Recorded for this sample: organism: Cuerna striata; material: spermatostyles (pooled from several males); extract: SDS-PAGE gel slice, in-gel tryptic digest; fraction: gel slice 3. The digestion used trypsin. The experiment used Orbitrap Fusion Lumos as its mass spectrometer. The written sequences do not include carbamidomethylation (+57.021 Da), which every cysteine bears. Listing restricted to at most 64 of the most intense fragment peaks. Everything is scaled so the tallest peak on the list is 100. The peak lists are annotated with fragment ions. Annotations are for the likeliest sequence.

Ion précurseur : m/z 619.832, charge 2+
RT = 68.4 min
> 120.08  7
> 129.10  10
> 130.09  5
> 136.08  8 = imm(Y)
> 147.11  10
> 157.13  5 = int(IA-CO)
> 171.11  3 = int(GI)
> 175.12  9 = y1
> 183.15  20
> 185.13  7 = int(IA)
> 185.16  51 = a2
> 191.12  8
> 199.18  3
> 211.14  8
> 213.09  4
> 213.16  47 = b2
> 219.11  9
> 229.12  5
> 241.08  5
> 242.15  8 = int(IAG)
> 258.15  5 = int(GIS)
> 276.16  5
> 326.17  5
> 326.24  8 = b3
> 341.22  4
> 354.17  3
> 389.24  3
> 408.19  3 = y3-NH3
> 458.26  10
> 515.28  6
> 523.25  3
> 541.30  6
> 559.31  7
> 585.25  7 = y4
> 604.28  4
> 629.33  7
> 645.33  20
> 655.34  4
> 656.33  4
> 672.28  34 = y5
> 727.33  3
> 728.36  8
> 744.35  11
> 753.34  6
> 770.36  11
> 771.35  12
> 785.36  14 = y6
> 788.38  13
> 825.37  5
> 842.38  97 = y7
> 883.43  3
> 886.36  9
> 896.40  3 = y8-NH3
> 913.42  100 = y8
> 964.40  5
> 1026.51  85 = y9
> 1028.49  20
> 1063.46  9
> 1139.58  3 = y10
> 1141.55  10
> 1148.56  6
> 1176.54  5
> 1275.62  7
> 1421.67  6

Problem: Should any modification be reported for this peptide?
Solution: No.

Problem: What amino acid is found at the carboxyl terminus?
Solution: Arginine, i.e. R.

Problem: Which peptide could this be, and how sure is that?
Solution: VIIAGISCYSR
Assignment confidence: 0.99

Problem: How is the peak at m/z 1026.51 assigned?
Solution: The m/z 1026.51 peak is y9, meaning the last 9 residues (IAGISCYSR), charge 1+.

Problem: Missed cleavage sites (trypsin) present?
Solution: None present.